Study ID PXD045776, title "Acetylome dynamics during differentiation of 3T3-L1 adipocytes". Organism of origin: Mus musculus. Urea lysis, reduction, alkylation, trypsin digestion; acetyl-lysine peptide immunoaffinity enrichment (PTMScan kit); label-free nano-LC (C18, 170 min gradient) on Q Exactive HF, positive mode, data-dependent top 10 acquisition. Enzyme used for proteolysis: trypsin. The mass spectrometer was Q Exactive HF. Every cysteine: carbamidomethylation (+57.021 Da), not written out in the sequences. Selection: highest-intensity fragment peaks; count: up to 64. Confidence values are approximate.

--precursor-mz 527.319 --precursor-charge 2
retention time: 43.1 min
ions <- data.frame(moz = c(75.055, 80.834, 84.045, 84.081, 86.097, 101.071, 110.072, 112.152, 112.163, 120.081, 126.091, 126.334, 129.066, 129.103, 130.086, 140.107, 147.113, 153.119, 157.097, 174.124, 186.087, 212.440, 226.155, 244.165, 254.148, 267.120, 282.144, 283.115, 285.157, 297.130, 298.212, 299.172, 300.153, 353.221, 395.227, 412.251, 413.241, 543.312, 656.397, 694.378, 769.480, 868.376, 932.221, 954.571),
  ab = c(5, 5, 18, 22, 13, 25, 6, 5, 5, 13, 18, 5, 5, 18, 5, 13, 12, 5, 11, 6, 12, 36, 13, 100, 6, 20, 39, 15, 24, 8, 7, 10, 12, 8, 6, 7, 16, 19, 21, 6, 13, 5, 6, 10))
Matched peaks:
ion	m/z
imm(Q-NH3)	84.045
imm(K-NH3)	84.081
imm(L/I)	86.097
imm(Q)	101.071
a(2)	129.103
y(1)-NH3	130.086
y(1)	147.113
b(2)	157.097
y(2)-H2O	226.155
y(2)	244.165
b(3)	285.157
internal GQL	299.172
internal LK(prop)D	413.241
y(4)	543.312
y(5)	656.397
y(6)	769.480
y(8)	954.571
Leading candidate: VGQLLK(prop)DPK
Confidence: fairly confident
PTMs: propionylation on K6; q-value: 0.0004; Protein's organism: Mus musculus; Order taken from the database: K6-D7